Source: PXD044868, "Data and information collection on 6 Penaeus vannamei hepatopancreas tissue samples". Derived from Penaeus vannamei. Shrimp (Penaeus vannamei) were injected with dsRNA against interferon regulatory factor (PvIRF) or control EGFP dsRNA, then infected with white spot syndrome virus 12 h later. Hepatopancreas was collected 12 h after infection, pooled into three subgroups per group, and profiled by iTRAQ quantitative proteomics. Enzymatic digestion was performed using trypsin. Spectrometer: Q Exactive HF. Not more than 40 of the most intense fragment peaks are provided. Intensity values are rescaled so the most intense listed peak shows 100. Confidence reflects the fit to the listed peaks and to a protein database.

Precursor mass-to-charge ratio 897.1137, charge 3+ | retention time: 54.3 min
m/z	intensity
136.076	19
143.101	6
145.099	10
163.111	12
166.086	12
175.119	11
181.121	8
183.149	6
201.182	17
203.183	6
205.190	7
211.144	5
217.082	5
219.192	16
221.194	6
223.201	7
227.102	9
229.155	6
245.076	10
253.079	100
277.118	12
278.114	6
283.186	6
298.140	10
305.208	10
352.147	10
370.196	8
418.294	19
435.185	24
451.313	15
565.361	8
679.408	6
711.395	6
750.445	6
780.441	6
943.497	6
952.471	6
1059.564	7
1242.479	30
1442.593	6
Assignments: 418.29 b1, 136.08 imm Y, 277.12 y2-H2O, 166.09 y1, 565.36 b2, 750.45 b4, 780.44 b8 2+, 943.50 b12-H2O 2+, 679.41 b3
First choice: [+304.2054]-LFNAFDK[+304.2054]DGEGTVNYDEF (high)
Modifications: an iTRAQ 8-plex tag on the N-terminus and an iTRAQ 8-plex tag on K7; Chemical formula: C108[13C]14H177N27[15N]2O39; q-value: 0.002; Protein: Putative calcyphosin-like protein (C7M84_011530, A0A3R7Q743); Protein's organism: Penaeus vannamei; Neutral mass: 2688.319 Da; Cleavage: one end was not made by the enzyme